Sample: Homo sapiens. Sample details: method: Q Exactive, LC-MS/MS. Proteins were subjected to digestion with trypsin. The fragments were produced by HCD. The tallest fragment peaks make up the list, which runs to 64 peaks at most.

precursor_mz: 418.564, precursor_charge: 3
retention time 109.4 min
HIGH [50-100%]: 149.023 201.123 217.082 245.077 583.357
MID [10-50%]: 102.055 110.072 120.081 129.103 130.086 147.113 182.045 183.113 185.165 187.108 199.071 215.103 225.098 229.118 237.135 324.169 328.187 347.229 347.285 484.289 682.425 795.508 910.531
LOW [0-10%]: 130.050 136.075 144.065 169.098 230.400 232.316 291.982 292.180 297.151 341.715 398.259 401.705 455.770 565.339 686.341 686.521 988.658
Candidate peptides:
1. N(deam)EVDLVVHSLK 99%
Explained intensity: 75%
Source protein: Porphobilinogen deaminase (HMBS, P08397)
Residues: 88-98
Taxon: Homo sapiens
Measured neutral mass: 1252.670 Da
Peak annotations: 102.055: immonium E; 110.072: immonium H; 129.103: y1-H2O; 130.086: y1-NH3; 147.113: y1; 183.113: int SL-H2O; 187.108: int VD-CO; 201.123: int SL; 215.103: int VD; 217.082: a2; 225.098: int HS; 229.118: int EV; 237.135: int VH; 245.077: b2; 292.180: y5^2; 324.169: int VHS; 328.187: int VDL; 341.715: y6^2; 347.229: y3; 398.259: y7^2; 455.770: y8^2; 484.289: y4; 583.357: y5; 682.425: y6; 795.508: y7; 910.531: y8